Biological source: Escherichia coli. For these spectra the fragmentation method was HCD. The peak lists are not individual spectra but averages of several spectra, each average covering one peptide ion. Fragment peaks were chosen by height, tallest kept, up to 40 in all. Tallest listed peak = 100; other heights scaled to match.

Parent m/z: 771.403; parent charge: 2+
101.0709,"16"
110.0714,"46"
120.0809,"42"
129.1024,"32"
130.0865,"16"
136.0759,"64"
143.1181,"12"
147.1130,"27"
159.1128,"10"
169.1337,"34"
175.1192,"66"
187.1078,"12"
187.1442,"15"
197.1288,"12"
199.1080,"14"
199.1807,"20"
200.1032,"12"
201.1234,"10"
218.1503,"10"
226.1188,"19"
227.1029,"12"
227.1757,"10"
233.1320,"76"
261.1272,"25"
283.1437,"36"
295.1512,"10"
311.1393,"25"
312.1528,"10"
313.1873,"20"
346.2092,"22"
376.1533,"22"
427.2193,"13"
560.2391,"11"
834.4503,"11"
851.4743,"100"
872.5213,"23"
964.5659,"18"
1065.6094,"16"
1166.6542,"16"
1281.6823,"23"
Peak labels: 110.0714: imm(H); 175.1192: y1; 197.1288: b2-CH4SO; 233.1320: a2; 261.1272: b2; 295.1512: y2-NH3; 312.1528: b3-CH4SO; 376.1533: b3; 427.2193: int PLTD; 560.2391: b5-H2O; 834.4503: y7-NH3; 851.4743: y7; 964.5659: y8; 1065.6094: y9; 1166.6542: y10; 1281.6823: y11
Putative peptide: M(ox)IDTTLPLTDIHR (prob. 99%)
Modifications: oxidation on M1
Formula: C66H112N18O22S
Calculated monoisotopic mass: 1540.7919 Da
Share of listed intensity explained: 48%
Cleavages seen: 6 of 12
Source protein: Adenosine deaminase (add, P22333)
Protein positions: 1-13
Order taken from the database: M1-I2, P7-H12